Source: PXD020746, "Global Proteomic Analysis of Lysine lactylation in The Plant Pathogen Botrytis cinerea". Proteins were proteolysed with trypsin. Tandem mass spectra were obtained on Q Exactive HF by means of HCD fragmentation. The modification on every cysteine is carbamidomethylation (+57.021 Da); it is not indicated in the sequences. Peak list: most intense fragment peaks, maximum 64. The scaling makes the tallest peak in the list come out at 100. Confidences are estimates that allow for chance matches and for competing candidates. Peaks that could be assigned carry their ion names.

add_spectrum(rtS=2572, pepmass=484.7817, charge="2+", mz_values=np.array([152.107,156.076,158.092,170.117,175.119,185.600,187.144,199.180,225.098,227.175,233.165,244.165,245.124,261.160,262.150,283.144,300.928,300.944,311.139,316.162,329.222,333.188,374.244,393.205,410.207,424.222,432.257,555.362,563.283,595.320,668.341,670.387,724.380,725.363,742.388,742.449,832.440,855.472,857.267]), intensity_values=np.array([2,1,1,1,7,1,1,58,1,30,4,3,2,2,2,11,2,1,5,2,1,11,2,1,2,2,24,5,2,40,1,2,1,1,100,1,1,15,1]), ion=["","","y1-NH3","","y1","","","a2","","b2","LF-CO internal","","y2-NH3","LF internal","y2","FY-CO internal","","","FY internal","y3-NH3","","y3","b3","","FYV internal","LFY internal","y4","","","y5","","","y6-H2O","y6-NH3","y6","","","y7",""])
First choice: ILFYVASR (secure)
Chemical formula: C47H73N11O11; Theoretical neutral mass: 967.5491 Da; Explained intensity: 91%; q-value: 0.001; Observed mass: 967.549 Da; Order not shown by the fragments: none